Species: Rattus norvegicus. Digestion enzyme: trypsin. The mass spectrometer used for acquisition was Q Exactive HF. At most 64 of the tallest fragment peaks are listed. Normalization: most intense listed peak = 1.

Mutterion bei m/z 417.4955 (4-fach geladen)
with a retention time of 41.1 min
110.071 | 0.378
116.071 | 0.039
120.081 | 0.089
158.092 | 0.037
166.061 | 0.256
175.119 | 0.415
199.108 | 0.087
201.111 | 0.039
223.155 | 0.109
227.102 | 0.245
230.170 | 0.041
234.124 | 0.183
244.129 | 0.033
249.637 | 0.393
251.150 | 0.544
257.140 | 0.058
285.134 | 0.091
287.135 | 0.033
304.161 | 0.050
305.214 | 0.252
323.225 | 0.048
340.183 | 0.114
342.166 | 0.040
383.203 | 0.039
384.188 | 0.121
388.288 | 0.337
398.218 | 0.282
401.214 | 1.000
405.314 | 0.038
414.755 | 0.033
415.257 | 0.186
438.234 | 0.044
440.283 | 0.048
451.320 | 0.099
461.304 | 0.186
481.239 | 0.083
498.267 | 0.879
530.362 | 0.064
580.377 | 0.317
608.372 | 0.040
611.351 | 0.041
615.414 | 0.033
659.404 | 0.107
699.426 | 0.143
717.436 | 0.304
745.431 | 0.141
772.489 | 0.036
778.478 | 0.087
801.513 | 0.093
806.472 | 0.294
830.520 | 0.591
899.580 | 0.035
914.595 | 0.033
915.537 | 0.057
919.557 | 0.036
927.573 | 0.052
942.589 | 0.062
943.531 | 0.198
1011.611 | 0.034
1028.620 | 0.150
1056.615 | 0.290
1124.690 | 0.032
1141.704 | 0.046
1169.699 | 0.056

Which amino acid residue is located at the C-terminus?
Arginine, written R.

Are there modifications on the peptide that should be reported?
Yes, namely a TMTpro tag on K4.

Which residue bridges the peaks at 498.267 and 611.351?
With a residue mass of 113.084, leucine or isoleucine (L/I) matches the gap of 113.084.

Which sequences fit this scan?
  IHFK[TMTpro]PELPPER: secure, 99%

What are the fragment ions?
y3 401.214; y4 498.267; b4 830.520; b2 251.150; y1 175.119; y4 2+ 249.637; immonium H 110.071; FK[TMTpro] internal 580.377; HFK[TMTpro] internal 717.436; FK[TMTpro]PE internal 806.472; b6 1056.615; b3 398.218; whole tag 305.214; PE internal 227.102; a6 1028.620; y3-NH3 384.188; a2 223.155; K[TMTpro]PE internal 659.404; HF internal 285.134; immonium F 120.081; PE-CO internal 199.108; y4-NH3 481.239; K[TMTpro]P internal 530.362; HF-CO internal 257.140; b7 1169.699; b5 927.573; y2 304.161; a7 1141.704; y5 611.351; y3 2+ 201.111; y3-H2O 383.203; y1-NH3 158.092; K[TMTpro]PEL internal 772.489; a5 899.580; y2-NH3 287.135

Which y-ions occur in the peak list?
y1, y2, y3, y4 and y5.

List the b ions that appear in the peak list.
b2, b3, b4, b5, b6 and b7.

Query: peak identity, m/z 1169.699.
m/z 1169.699, ion b7, the first 7 residues (IHFKPEL), charge 1+.